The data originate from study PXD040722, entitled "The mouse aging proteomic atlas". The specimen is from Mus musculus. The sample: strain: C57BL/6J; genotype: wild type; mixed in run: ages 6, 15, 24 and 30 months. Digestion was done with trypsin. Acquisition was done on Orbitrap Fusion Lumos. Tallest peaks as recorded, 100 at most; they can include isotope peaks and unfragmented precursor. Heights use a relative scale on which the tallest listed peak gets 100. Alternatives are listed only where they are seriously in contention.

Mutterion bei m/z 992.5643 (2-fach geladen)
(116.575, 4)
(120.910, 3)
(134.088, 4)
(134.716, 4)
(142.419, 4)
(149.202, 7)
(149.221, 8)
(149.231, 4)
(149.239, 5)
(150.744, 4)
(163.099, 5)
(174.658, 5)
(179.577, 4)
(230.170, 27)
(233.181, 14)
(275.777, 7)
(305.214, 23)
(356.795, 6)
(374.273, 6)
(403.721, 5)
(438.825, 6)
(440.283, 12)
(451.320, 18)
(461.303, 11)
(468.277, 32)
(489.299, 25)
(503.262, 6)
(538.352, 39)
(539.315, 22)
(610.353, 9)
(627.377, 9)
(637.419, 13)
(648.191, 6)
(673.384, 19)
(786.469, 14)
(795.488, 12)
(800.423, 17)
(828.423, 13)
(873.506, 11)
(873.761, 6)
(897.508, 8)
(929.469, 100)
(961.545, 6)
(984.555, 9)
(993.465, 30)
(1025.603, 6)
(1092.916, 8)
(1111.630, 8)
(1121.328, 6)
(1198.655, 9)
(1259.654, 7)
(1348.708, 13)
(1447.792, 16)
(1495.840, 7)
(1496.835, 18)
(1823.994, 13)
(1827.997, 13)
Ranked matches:
  (+304.21)-PSPSLSSTQSAVSK(+304.21), 99%
Elemental formula: C73[13C]14H148N18[15N]4O29; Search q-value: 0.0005; Protein: NADH dehydrogenase [ubiquinone] iron-sulfur protein 7, mitochondrial (Ndufs7, Q9DC70); Location: 40-53; Species: Mus musculus; Observed mass: 1983.114 Da; Termini: one end was not made by the enzyme
Identified fragments: 538.352 -> y2; 489.299 -> b2; 305.214 -> cleaved tag; 673.384 -> b4; 451.320 -> y1; 786.469 -> b5; 637.419 -> y3; 795.488 -> y5; 873.506 -> b6; 461.303 -> a2; 1198.655 -> y9; 1111.630 -> y8; 1259.654 -> b10-NH3; 1495.840 -> y12; 374.273 -> a1